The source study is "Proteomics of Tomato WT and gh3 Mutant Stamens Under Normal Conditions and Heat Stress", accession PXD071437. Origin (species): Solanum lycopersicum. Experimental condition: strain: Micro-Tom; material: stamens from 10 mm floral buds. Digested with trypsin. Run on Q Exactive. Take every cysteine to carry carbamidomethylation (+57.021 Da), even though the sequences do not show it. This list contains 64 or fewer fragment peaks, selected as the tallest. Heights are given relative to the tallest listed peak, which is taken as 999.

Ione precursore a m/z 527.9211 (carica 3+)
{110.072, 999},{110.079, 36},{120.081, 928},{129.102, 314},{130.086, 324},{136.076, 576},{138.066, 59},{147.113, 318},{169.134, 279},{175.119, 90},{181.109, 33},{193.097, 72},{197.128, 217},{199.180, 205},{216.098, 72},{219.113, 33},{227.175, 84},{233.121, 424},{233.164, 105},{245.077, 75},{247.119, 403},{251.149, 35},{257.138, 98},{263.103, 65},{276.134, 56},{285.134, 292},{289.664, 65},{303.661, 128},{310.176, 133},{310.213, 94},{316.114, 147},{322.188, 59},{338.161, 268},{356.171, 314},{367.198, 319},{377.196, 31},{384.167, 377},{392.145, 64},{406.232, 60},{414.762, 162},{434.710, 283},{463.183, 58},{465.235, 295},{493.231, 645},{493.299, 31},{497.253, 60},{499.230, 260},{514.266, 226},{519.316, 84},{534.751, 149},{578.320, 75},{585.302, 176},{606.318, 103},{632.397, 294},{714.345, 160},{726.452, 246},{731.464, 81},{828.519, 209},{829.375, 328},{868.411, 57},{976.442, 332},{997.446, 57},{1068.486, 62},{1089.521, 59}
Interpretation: HFAHLFDEAFGYK [almost certain, 99%]
Mods: none
Intensity explained: 73%
Cleavages seen: 11 of 12
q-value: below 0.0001
Protein match: Uncharacterized protein (A0A3Q7ENG6)
Position in protein: 146-158
Measured neutral mass: 1580.741 Da
Residues the ladder does not order: H1-F2
Identified fragments:
110.07	imm. H
120.08	imm. F
129.10	y1-H2O
130.09	y1-NH3
136.08	imm. Y
147.11	y1
219.11	internal FA
245.08	internal DE
247.12	b4++
251.15	internal HL
257.14	a2
263.10	internal FD
276.13	internal AFG
285.13	b2
303.66	b5++
310.18	y2
316.11	internal DEA
322.19	internal AHL
338.16	b3-H2O
356.17	b3
367.20	y3
377.20	b6++
392.15	internal FDE
434.71	b7++
463.18	internal FDEA
465.24	a4
493.23	b4
499.23	b8++
514.27	y4
534.75	b9++
578.32	a5
585.30	y5
606.32	b5
714.35	y6
829.38	y7
868.41	b7
976.44	y8
997.45	b8
1068.49	b9
1089.52	y9
Apparently also in the isolation window: LLPVIITASK/2 at m/z 527.85, with b2 227.18, y4 406.23, y5 519.32, y6 632.40, y7 731.46, y8 828.52